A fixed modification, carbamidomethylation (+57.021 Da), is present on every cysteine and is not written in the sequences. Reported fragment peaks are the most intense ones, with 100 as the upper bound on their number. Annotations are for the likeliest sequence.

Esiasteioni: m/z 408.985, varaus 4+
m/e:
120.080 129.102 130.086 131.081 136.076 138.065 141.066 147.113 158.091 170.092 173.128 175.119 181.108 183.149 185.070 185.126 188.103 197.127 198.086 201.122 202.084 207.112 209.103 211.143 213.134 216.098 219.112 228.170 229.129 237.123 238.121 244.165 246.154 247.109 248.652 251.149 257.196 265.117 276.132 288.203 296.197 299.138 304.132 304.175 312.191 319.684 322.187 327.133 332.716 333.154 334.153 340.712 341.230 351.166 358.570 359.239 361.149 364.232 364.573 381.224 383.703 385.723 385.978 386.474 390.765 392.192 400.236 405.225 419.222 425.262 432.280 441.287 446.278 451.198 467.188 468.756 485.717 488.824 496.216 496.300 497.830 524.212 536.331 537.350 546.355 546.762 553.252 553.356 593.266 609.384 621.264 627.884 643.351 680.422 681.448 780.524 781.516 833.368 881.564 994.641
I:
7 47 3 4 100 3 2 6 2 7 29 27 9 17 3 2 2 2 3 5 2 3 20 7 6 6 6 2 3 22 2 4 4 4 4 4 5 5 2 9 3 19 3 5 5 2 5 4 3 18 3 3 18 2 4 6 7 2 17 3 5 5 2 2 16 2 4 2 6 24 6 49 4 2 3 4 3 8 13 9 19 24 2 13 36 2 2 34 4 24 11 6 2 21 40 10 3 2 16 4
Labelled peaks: 175.119 = y_1 +R | 288.203 = y_2 +L | 425.262 = y_3 +H | 213.134 = y_3²⁺ | 553.356 = y_4 +K | 185.126 = y_4³⁺ | 681.448 = y_5 +K | 341.230 = y_5²⁺ | 780.524 = y_6 +V | 390.765 = y_6²⁺ | 881.564 = y_7 +T | 441.287 = y_7²⁺ | 994.641 = y_8 +L | 497.830 = y_8²⁺ | 546.355 = y_9²⁺ +P | 364.573 = y_9³⁺ | 627.884 = y_10²⁺ +Y | 216.098 = b_3 +GGT | 158.091 = y_1-NH3 | 536.331 = y_4-NH3 | 332.716 = y_5-NH3²⁺ | 432.280 = y_7-H2O²⁺ | 488.824 = y_8-H2O²⁺ | 537.350 = y_9-H2O²⁺ | 198.086 = b_3-H2O | 361.149 = b_4-H2O | 524.212 = b_5-H2O | 621.264 = b_6-H2O | 188.103 = a_3 | 173.128 = internal TV-CO | 183.149 = internal PL-CO | 201.122 = internal TV | 211.143 = internal PL | 228.170 = internal VK | 237.123 = internal TY-CO | 247.109 = internal TY-H2O | 251.149 = internal HL | 257.196 = internal KK | 265.117 = internal TY | 299.138 = internal YY-CO | 312.191 = internal PLT | 327.133 = internal YY | 136.076 = imm Y
Matches:
1) GGTYYPLTVKKHLR 99%
Modified residues: none
Intensity explained: 66%
Cleavages seen: 11 of 13
Protein match: Propionyl CoA carboxylase beta subunit (lpg1827, Q5ZUH1)
Protein positions: 114-127
Species: Legionella pneumophila
Observed mass: 1631.911 Da

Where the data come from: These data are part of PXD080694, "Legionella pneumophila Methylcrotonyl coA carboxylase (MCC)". Species in the dataset: Legionella pneumophila subsp. pneumophila and Legionella pneumophila subsp. pneumophila str. Philadelphia 1. Experimental condition: strain: Philadelphia 1 (ATCC 33152); extract: StrepXT affinity purification, SDS-PAGE gel band. Digestion: trypsin. The peptides were measured on Orbitrap Exploris 240.